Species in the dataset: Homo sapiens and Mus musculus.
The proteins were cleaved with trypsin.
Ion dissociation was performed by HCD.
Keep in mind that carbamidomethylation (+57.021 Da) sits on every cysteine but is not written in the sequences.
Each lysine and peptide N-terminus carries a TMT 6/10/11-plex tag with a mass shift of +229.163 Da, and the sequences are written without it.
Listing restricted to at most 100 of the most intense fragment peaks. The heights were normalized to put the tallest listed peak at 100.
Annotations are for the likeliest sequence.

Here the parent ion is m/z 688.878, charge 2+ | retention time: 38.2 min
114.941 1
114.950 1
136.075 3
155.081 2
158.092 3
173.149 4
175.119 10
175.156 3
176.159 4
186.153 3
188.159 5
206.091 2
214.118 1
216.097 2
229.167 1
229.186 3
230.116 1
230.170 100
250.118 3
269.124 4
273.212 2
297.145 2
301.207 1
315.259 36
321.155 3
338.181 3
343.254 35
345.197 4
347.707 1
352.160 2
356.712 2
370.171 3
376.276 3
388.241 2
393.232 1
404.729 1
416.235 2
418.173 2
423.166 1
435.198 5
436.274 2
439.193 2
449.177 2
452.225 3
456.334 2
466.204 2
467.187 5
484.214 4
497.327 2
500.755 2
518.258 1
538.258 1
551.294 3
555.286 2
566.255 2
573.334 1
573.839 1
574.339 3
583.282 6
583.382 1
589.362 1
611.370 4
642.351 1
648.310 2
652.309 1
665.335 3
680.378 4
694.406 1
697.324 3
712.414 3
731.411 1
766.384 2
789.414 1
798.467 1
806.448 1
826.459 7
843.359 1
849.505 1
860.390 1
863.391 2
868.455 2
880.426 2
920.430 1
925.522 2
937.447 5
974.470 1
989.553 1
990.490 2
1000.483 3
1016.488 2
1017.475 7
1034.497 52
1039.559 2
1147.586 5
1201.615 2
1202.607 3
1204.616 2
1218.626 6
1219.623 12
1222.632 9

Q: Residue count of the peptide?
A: The peptide has 10 residues.

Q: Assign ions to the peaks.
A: y1 (175.119), y2 (338.181), y3 (452.225), y4 (551.294), y5 (665.335), y6 (766.384), y7 (880.426), y8 (937.447), y9 (1034.497), b1 (343.254), b3 (497.327), b4 (611.370), b5 (712.414), b6 (826.459), b7 (925.522), y1-17 (158.092), y2-17 (321.155), y3-17 (435.198), y5-17 (648.310), y7-17 (863.391), y9-18 (1016.488), y9-17 (1017.475), b5-18 (694.406), a1 (315.259), a6 (798.467), internal-PG (155.081), internal-NV (214.118), internal-NT (216.097), internal-PGN (269.124), internal-PGNT (370.171), internal-PGNTN (484.214), internal-PGNTNV (583.282), imm. Y (136.075), whole tag (230.170)

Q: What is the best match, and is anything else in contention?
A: LPGNTNVNYR
Conf.: 99%

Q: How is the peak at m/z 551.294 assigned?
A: m/z: 551.294 | Ion: y4 | Description: the last 4 residues (VNYR), charge 1+